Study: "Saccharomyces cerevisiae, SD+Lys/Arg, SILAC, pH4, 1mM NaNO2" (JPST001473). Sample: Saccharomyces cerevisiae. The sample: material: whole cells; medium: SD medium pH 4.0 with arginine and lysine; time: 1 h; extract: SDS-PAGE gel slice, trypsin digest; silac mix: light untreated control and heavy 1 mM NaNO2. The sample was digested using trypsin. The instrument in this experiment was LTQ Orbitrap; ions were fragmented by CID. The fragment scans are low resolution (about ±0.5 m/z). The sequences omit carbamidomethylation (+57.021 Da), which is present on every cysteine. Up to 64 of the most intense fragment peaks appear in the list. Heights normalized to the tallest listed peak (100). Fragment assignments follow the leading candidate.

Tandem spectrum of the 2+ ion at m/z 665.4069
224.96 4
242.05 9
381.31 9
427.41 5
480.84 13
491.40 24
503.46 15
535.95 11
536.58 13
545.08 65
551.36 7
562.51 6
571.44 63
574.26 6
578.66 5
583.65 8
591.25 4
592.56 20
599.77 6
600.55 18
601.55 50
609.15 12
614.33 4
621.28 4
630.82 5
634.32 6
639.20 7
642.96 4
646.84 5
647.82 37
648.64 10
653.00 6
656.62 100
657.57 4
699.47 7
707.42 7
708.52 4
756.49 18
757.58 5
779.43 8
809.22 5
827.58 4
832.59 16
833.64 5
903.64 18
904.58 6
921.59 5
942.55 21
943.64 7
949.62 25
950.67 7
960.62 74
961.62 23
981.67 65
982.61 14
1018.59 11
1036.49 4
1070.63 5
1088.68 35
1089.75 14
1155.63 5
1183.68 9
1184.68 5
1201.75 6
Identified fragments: 381.31 = y3 +SFK | 551.36 = y5 +GI | 707.42 = y6 +R | 903.64 = y8 +PV | 960.62 = y9 +G | 480.84 = y9++ | 1088.68 = y10 +K | 545.08 = y10++ | 609.15 = y11++ +Q | 242.05 = b2 +IQ | 427.41 = b4 +KG | 779.43 = b7 +PVR | 949.62 = b9 +GI | 1036.49 = b10 +S | 1183.68 = b11 +F | 592.56 = b11++ | 942.55 = y9-H2O | 1070.63 = y10-H2O | 535.95 = y10-H2O++ | 1018.59 = b10-H2O | 921.59 = a9 | 656.62 = prec-H2O++ | 708.52 = y6 isotope | 904.58 = y8 isotope | 950.67 = b9 isotope | 961.62 = y9 isotope | 1089.75 = y10 isotope | 1184.68 = b11 isotope
Leading candidate: IQKGPVRGISFK, confident, 99%
Mods: none
Calculated mass: 1328.7929 Da
Bonds covered: 9 of 11
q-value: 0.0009
Neutral mass: 1328.799 Da